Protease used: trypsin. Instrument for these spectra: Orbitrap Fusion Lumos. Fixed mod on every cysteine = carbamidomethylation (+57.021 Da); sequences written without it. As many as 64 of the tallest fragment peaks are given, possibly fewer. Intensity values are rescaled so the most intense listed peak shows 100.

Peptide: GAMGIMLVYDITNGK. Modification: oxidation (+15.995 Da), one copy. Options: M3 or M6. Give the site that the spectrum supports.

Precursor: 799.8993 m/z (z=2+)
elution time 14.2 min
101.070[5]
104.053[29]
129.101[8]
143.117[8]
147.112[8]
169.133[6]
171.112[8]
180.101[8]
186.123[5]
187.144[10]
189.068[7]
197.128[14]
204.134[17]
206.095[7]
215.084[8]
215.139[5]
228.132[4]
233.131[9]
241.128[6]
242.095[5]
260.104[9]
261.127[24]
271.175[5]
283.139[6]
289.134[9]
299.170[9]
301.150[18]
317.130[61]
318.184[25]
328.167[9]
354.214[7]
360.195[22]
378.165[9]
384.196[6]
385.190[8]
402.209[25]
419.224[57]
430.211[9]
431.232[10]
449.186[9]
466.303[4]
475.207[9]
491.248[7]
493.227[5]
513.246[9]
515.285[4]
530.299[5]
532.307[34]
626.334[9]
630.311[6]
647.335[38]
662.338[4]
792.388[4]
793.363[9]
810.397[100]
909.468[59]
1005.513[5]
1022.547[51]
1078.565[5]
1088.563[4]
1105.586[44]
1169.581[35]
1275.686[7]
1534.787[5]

Modified at M6: GAMGIM(ox)LVYDITNGK. When tested against b3 at 260.104, b4 at 317.130 and y10 at 1169.581, the placement at M6 holds and the placement at M3 does not.

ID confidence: very high
Interpreted peaks:
y1 147.11
y2 204.13
y4 419.22
y5 532.31
y6 647.34
y7 810.40
y8 909.47
y9 1022.55
y10 1169.58
b3 260.10
b4 317.13
b5 430.21
y1-H2O 129.10
y2-H2O 186.12
y3-NH3 301.15
y5-NH3 515.29
y6-NH3 630.31
y7-H2O 792.39
y7-NH3 793.36
y9-NH3 1005.51
y10-CH4SO 1105.59
y12-CH4SO 1275.69
b3-H2O 242.10
b6-CH4SO 513.25
b7-CH4SO 626.33
a2 101.07
a4 289.13
int(GI-CO) 143.12
int(GI) 171.11
int(IT-CO) 187.14
int(MG) 189.07
int(IT-H2O) 197.13
int(IT) 215.14
int(IM(ox)-CO) 233.13
int(IM(ox)) 261.13
int(M(ox)LV) 360.20
int(VYD) 378.17
int(GIM(ox)L) 431.23
int(MGIM(ox)) 449.19
int(LVYD) 491.25
int(YDIT) 493.23
imm. M 104.05